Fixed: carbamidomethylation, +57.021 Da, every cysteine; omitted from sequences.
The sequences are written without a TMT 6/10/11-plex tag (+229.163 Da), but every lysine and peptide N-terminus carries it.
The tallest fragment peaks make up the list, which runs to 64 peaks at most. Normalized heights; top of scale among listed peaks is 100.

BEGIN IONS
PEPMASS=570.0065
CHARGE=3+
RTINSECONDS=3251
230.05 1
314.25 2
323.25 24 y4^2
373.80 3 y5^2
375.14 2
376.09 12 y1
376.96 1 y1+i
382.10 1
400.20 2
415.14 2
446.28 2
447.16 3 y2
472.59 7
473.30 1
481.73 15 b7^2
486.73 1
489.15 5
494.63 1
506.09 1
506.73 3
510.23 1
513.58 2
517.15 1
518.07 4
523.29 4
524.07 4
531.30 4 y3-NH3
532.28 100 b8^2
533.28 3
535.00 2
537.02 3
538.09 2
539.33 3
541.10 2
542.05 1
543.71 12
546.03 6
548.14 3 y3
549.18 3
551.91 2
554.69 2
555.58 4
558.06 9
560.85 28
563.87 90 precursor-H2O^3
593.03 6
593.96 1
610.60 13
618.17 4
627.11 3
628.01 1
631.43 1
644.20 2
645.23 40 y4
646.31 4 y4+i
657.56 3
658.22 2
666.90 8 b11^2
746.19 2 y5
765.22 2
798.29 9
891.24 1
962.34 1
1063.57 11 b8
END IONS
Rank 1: AYSVLQATPTAK [almost certain]
PTMs: only the fixed ones
Elemental formula: C72[13C]8H132N16[15N]2O22
Calculated monoisotopic mass: 1706.9973 Da
Precursor error: +0.2 ppm
Bond coverage: 5 of 11
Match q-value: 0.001
Taxon: Mus musculus
Precursor neutral mass: 1706.998 Da

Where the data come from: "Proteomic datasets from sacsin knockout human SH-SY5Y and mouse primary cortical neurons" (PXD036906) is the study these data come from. Source organism: Mus musculus. The proteins underwent trypsin digestion. MS/MS fragmentation: CID. Fragments were measured at unit resolution, so match them within 0.5 m/z.